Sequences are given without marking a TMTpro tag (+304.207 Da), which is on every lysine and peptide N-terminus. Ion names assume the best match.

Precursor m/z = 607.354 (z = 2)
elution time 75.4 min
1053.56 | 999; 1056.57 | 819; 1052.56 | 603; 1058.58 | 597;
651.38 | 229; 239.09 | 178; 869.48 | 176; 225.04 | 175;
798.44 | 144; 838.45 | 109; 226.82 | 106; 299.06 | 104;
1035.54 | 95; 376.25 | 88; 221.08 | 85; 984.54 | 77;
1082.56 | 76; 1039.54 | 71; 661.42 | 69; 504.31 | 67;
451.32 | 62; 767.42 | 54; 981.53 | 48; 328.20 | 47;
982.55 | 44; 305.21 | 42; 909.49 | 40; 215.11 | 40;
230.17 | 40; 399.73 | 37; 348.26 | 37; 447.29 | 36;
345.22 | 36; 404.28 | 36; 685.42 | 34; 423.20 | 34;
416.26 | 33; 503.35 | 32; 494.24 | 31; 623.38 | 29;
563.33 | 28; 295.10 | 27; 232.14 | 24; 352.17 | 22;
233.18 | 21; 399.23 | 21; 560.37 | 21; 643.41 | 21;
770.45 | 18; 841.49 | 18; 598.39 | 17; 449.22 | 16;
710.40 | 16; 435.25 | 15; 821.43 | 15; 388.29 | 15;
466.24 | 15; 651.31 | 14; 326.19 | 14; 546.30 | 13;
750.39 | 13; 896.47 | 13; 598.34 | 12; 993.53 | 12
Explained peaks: 232.14 y_2 | 345.22 y_3 | 416.26 y_4 | 563.33 y_5 | 710.40 y_6 | 767.42 y_7 | 838.45 y_8 | 376.25 b_1 | 447.29 b_2 | 504.31 b_3 | 651.38 b_4 | 798.44 b_5 | 869.48 b_6 | 215.11 y_2-NH3 | 328.20 y_3-NH3 | 399.23 y_4-NH3 | 546.30 y_5-NH3 | 750.39 y_7-NH3 | 821.43 y_8-NH3 | 348.26 a_1 | 623.38 a_4 | 770.45 a_5 | 352.17 int GFF | 423.20 int AGFF | 305.21 cleaved tag
Candidate: AAGFFALGR (high, 99%)
Modified residues: only the fixed ones
Monoisotopic mass: 1212.6940 Da
From protein: 2-succinyl-5-enolpyruvyl-6-hydroxy-3-cyclohexene-1-carboxylate synthase (menD, Q6MHQ6)
Protein's organism: Bdellovibrio bacteriovorus
Measured neutral mass: 1212.693 Da
Order not shown by the fragments: G8-R9

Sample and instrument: Taxonomy: Bdellovibrio bacteriovorus HD100. Peptides were generated by digestion with trypsin. Measurements were performed with Orbitrap Fusion Lumos as the instrument.